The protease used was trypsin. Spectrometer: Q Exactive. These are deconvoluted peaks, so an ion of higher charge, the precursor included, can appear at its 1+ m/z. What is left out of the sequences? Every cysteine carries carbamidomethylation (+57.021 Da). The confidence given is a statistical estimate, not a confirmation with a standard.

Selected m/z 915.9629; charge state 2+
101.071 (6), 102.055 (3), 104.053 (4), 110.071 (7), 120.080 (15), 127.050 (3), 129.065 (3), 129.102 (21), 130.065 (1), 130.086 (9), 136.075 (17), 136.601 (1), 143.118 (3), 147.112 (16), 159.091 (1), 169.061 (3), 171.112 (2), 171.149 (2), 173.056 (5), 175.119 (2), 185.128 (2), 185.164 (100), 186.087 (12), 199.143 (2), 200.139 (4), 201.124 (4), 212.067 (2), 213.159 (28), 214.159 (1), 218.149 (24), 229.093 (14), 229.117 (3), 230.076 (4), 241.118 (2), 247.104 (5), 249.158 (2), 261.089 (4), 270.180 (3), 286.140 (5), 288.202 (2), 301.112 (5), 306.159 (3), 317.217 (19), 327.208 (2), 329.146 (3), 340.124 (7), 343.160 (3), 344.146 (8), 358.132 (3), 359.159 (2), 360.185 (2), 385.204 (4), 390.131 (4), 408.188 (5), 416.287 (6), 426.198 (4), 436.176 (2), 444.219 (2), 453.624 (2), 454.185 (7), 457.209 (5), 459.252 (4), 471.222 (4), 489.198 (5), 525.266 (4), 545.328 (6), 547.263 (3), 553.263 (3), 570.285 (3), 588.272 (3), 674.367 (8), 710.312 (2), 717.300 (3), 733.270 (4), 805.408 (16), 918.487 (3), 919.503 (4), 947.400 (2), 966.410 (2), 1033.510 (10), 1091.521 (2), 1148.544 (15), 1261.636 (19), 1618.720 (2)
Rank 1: VIGDGQLDDLMEEVVAK [0.99]
Mods: none
Theoretical neutral mass: 1829.9081 Da
Error: +1.7 ppm
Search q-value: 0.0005
Observed mass: 1829.911 Da
Matched peaks: 147.112 is y1, 218.149 is y2, 317.217 is y3, 416.287 is y4, 545.328 is y5, 674.367 is y6, 805.408 is y7, 918.487 is y8, 1033.510 is y9, 1148.544 is y10, 1261.636 is y11, 213.159 is b2, 270.180 is b3, 385.204 is b4, 570.285 is b6, 129.102 is y1-H2O, 130.086 is y1-NH3, 200.139 is y2-H2O, 201.124 is y2-NH3, 553.263 is b6-NH3, 185.164 is a2, 143.118 is internal-IG-CO, 171.112 is internal-IG, 171.149 is internal-VV-CO, 173.056 is internal-GD, 186.087 is internal-GQ, 199.143 is internal-VV, 229.117 is internal-LD, 230.076 is internal-GDG, 261.089 is internal-ME, 286.140 is internal-IGD, 301.112 is internal-DGQ, 343.160 is internal-IGDG, 344.146 is internal-LDD, 358.132 is internal-GDGQ, 390.131 is internal-MEE, 489.198 is internal-DLME, 101.071 is Q immonium, 102.055 is E immonium, 104.053 is M immonium